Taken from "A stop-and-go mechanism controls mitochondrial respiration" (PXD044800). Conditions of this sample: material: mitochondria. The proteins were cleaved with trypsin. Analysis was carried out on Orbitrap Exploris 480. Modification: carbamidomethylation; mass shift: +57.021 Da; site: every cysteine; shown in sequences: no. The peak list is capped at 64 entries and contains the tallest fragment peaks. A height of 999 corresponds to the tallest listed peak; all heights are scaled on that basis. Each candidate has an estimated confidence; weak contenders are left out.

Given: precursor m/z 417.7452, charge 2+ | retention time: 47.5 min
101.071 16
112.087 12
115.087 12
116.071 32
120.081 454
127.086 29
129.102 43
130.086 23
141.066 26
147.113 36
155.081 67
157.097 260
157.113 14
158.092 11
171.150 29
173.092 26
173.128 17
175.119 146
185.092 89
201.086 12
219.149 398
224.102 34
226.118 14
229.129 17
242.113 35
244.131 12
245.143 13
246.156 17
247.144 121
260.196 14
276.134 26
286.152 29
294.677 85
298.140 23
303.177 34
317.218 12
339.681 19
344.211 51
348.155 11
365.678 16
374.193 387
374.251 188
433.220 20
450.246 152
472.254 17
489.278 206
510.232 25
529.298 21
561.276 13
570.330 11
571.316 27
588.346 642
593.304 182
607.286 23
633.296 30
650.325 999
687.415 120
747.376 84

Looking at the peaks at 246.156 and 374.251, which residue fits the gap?
For a gap of 128.095, the match is lysine (K), with residue mass 128.095.

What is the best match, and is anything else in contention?
FVVDKAR
Estimated probability: 0.99
Also possible: none close

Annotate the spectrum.
175.119 [y1], 246.156 [y2], 374.251 [y3], 489.278 [y4], 245.143 [y4^2], 588.346 [y5], 294.677 [y5^2], 687.415 [y6], 344.211 [y6^2], 247.144 [b2], 158.092 [y1-NH3], 472.254 [y4-NH3], 219.149 [a2], 244.131 [internal-DK], 112.087 [Imm-R-NH3], 120.081 [Imm-F]

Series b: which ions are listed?
b2.

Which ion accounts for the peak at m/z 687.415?
It is y6 at m/z 687.415: the last 6 residues (VVDKAR), charge 1+.